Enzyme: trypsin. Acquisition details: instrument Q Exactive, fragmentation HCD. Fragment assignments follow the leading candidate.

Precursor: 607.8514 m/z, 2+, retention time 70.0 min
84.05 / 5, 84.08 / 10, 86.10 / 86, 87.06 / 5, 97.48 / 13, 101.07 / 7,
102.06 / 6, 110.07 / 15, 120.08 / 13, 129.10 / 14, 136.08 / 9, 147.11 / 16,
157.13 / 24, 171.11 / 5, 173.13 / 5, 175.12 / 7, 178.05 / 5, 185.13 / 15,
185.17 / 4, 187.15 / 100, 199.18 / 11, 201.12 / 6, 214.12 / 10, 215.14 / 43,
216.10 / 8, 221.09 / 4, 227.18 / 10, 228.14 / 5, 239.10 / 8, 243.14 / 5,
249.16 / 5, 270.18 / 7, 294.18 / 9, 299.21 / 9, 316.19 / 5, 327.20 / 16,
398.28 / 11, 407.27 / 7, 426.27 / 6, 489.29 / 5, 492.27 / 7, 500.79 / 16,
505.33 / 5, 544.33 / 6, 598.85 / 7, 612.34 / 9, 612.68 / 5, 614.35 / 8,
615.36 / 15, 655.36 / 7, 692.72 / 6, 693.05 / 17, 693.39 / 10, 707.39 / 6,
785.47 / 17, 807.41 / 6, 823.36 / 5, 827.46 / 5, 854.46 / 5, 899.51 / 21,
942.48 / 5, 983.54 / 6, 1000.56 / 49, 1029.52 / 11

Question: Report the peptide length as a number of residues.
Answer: 11 residues.

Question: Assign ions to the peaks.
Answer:
y1 +K	147.11
y2 +F	294.18
y3 +L	407.27
y4 +H	544.33
y5 +A	615.36
y7 +GI	785.47
y8 +N	899.51
y9 +T	1000.56
y9++	500.79
b2 +TL	215.14
b3 +T	316.19
y1-H2O	129.10
y9-NH3	983.54
y9-NH3++	492.27
a2	187.15
p-H2O++	598.85
int. IA-CO	157.13
int. GI	171.11
int. IA	185.13
int. TN	216.10
immonium K-NH3	84.08
immonium L/I	86.10
immonium N	87.06
immonium H	110.07
immonium F	120.08

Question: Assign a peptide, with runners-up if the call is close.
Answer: TLTNGIAHLFK
Estimated probability: 99%

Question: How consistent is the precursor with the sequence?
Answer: By calculation the m/z is 607.8482, which means an error of +5.2 ppm.

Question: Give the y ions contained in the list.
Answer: y1, y2, y3, y4, y5, y7, y8 and y9.

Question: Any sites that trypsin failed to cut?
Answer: No, none.